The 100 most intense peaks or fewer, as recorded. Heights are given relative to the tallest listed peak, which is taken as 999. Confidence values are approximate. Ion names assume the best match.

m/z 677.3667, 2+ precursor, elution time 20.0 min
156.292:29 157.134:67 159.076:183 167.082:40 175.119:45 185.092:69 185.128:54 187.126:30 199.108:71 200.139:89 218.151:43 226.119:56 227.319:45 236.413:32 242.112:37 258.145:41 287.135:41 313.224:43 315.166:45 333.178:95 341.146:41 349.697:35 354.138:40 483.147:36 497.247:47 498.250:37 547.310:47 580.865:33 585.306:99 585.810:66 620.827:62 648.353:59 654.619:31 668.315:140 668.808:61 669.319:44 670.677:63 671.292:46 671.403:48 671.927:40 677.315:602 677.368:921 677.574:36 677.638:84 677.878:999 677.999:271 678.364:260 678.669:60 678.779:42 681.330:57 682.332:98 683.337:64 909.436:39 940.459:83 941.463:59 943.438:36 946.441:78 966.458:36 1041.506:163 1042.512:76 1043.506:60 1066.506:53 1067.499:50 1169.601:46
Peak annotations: 157.134 -> a2+ | 185.128 -> b2+ | 313.224 -> b3+ | 315.166 -> y2-H2O+ | 333.178 -> y2+ | 547.310 -> y4+ | 585.306 -> y9++ | 585.810 -> y9++ isotope | 620.827 -> y10++ | 648.353 -> y5+ | 677.368 -> prec++ | 940.459 -> y7+ | 941.463 -> y7+ isotope | 1041.506 -> y8+ | 1042.512 -> y8+ isotope | 1169.601 -> y9+
Shortlist:
- LAKTYETTLE(cam)K [65%]
- LAKTYETTLEK(cam) [5%]

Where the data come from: Sample conditions: material: plasma. Proteins were digested with trypsin. Fragmentation mode: HCD.